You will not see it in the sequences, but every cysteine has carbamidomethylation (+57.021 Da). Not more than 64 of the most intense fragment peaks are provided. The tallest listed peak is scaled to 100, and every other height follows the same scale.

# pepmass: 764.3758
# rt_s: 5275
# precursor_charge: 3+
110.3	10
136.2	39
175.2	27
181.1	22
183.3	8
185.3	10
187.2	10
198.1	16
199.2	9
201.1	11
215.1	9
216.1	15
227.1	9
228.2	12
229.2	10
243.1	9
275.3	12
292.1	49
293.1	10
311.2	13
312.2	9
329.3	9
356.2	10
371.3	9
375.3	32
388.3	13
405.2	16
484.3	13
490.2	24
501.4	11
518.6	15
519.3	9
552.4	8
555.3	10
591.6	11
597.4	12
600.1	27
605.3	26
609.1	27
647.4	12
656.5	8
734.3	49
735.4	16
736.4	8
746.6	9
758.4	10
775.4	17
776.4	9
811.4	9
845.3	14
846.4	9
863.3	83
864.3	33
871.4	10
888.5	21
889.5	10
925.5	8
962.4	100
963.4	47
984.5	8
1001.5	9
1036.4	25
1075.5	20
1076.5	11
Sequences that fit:
  YQLNQQLLNTLVEEDDAER [99%]
Modifications: none | Molecular formula: C97H155N27O37 | Theoretical neutral mass: 2290.1077 Da | Precursor error: -0.9 ppm | Share of listed intensity explained: 63% | Backbone bonds with an ion: 15 of 18 | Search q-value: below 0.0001
Peak annotations: 175.2 y1, 375.3 y3, 490.2 y4, 605.3 y5, 734.3 y6, 863.3 y7, 962.4 y8, 1075.5 y9, 292.1 b2, 405.2 b3, 519.3 b4, 647.4 b5, 775.4 b6, 888.5 b7, 1001.5 b8, 609.1 b10^2+, 845.3 y7-18, 871.4 b7-17, 984.5 b8-17, 656.5 b11-18^2+, 136.2 immonium Y, 735.4 y6 13C, 776.4 b6 13C, 864.3 y7 13C, 889.5 b7 13C, 963.4 y8 13C, 1076.5 y9 13C

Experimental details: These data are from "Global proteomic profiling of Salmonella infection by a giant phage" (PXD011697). Conditions of this sample: organism: Salmonella enterica serovar Typhimurium; material: cells; medium: M9CA medium with glucose. For digestion, trypsin was used. Spectrometer: Orbitrap Fusion Lumos. Fragment tolerance: 0.5 m/z.